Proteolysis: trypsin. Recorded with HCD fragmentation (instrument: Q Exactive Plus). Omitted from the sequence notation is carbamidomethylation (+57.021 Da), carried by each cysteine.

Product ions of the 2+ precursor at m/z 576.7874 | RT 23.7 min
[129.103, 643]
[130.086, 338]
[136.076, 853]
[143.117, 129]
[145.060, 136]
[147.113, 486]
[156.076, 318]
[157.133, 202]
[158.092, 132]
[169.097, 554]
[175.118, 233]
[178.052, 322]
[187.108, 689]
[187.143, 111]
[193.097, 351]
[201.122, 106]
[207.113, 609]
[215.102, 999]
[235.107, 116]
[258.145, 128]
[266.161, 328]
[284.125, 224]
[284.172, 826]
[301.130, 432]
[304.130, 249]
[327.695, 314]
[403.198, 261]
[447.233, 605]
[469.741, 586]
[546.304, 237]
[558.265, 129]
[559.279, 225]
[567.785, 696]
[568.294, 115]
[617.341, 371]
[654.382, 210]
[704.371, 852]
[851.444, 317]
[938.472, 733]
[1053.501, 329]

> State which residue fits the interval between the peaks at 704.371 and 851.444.
The spacing of 147.073 matches phenylalanine (F), whose residue mass is 147.068.

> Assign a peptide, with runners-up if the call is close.
VDSFSAVYHK
Estimated probability: 99%

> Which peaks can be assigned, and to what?
y1-H2O (129.10), y1-NH3 (130.09), imm(Y) (136.08), y1 (147.11), a2 (187.11), int SF-CO (207.11), b2 (215.10), int SF (235.11), int SAV (258.15), y2-H2O (266.16), b3-H2O (284.13), y2 (284.17), int YH (301.13), y3 (447.23), y8^2 (469.74), y4 (546.30), parent-H2O^2 (567.79), y5 (617.34), y6 (704.37), y7 (851.44), y8 (938.47), y9 (1053.50)

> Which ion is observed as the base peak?
The peak at m/z 215.102 is the ion b2, which here means the first 2 residues (VD), charge 1+.